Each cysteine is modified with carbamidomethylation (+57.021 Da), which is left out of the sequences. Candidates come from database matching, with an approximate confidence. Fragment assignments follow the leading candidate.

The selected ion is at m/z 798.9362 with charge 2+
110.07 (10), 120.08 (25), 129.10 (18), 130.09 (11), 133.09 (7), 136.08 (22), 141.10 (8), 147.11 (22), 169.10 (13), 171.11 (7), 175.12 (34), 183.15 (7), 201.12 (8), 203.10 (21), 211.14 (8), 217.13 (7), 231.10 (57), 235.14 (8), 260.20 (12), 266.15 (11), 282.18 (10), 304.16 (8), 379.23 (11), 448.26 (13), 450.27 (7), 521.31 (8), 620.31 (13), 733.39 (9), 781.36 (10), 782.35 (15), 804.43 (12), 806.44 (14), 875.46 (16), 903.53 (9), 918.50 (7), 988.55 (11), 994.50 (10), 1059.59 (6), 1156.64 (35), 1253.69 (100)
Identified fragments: y1 (147.11); y2 (260.20); y4 (448.26); y6 (620.31); y7 (733.39); y8 (804.43); y9 (875.46); y10 (988.55); y11 (1059.59); y12 (1156.64); y13 (1253.69); b2 (231.10); y1-18 (129.10); y1-17 (130.09); a2 (203.10); int. PA-28 (141.10); int. PA (169.10); int. LG (171.11); int. IP-28 (183.15); int. IP (211.14); int. PPA (266.15); int. PAL (282.18); int. IPPA (379.23); int. PPALA (450.27); int. PPALAA (521.31)
Top candidate: TEIPPALAALGDGMIK
Confidence: firm, 99%
Could also be: none found
Elemental formula: C71H121N17O22S
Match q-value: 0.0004

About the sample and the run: Species listed for the study: Spodoptera frugiperda and Trichoplusia ni. Sample conditions: strain: Sf21; material: cells; extract: tryptic peptides, high pH reversed-phase prefractionated; method: MaxQuant Andromeda peak list, HCD FTMS. Proteolytic enzyme: trypsin. Note that fragments of known charge are reported as if singly charged.